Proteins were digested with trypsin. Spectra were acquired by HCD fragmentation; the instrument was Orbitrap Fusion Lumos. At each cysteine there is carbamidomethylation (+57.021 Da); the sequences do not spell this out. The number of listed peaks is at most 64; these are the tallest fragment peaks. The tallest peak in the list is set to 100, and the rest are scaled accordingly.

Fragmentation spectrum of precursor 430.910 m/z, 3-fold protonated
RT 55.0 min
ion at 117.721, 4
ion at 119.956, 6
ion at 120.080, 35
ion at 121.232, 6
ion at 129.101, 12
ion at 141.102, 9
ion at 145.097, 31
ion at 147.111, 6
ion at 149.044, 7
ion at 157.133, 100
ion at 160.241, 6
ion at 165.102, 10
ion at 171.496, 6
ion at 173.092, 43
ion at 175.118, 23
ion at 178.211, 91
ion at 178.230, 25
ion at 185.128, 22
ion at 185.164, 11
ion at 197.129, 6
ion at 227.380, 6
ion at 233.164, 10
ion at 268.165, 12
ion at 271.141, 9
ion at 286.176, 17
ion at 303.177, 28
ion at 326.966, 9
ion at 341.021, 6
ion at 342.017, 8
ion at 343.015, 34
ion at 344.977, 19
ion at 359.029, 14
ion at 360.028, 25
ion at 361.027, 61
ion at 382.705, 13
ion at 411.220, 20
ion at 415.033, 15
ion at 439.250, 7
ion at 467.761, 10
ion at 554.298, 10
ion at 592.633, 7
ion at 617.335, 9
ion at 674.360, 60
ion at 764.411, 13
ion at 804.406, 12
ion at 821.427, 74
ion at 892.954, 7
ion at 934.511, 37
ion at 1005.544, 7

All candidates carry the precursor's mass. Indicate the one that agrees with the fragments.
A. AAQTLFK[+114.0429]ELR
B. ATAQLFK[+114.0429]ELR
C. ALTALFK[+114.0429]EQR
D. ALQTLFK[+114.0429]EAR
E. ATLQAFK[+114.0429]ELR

Which one? C, ALTALFK[+114.0429]EQR. Tally of matched b and y ions: 2 for A, 2 for B, 10 for C, 6 for D and 5 for E.

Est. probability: 0.99
Peak assignments: 120.080: imm. F, 145.097: int. TA-CO, 157.133: a2, 173.092: int. TA, 175.118: y1, 185.128: b2, 268.165: b3-H2O, 286.176: b3, 303.177: y2, 411.220: y5++, 467.761: y6++, 674.360: y4, 804.406: y5-NH3, 821.427: y5, 934.511: y6, 1005.544: y7